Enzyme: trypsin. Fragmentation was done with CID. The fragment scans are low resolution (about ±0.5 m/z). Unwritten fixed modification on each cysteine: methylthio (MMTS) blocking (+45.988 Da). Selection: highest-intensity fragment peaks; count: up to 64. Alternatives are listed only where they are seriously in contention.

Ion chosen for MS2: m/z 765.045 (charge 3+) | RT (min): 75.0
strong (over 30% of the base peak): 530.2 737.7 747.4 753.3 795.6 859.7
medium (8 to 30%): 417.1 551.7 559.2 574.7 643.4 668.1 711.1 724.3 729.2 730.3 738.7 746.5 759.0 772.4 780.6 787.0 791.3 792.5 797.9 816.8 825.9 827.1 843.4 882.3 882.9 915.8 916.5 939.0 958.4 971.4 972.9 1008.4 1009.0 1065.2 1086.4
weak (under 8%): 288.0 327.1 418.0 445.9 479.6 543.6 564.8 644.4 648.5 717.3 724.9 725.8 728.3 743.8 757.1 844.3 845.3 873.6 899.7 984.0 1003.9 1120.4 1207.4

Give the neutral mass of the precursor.
First m/z − 1.00728, then × 3: 2292.113 Da.

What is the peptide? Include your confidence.
QVVSSSEQLQSCQAEIIELR, near certain, 99%

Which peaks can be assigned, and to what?
530.2 y(4)
417.1 y(3)
825.9 b(15)^2
939.0 b(17)^2
643.4 y(5)
882.9 b(16)^2
759.0 prec-18^3
772.4 y(6)
843.4 y(7)
971.4 y(8)
816.8 b(15)-18^2
958.4 b(9)
1086.4 b(10)
845.3 b(8)
1207.4 y(10)
725.8 b(13)^2
288.0 y(2)
418.0 y(3) isotope
644.4 y(5) isotope
327.1 b(3)
717.3 b(7)
724.9 y(12)^2
1120.4 y(9)
984.0 y(17)^2